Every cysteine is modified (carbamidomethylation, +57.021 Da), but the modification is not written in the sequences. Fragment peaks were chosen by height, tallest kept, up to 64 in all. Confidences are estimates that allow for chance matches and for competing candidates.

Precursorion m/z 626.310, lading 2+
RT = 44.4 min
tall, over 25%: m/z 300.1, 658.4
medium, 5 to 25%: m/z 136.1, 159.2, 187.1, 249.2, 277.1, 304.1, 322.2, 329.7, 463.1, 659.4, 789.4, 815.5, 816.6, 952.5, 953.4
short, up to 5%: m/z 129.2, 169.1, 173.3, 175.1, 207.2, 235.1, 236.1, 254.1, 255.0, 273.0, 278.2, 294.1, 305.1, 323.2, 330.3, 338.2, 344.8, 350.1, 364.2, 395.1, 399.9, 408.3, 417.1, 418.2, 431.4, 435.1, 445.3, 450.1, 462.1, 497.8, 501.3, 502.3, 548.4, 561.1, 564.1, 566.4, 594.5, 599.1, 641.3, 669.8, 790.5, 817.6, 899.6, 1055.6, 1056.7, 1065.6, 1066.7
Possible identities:
* SVLYMPGSNQR, confident
Mods: none; Explained intensity: 66%; Bonds covered: 7 of 10; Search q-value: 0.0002; Source protein: CoA ester lyase (BK022_19255, A0A1S1P2F1); Residues: 9-19; Species: Methylorubrum extorquens
Matched peaks: 136.1 = imm Y, 159.2 = a2, 169.1 = b2-H2O, 175.1 = y1, 187.1 = b2, 300.1 = b3, 329.7 = y6++, 417.1 = y3, 445.3 = b4-H2O, 463.1 = b4, 561.1 = y5, 594.5 = b5, 641.3 = y6-NH3, 658.4 = y6, 659.4 = y6 M+1, 789.4 = y7, 790.5 = y7 M+1, 952.5 = y8, 953.4 = y8 M+1, 1065.6 = y9, 1066.7 = y9 M+1

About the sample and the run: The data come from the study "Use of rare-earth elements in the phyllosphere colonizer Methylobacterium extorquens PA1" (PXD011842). The sample analysed here came from Methylorubrum extorquens PA1. For digestion, trypsin was used. Spectra were recorded on Orbitrap Fusion using HCD fragmentation. MS2 resolution: low (0.5 m/z tolerance).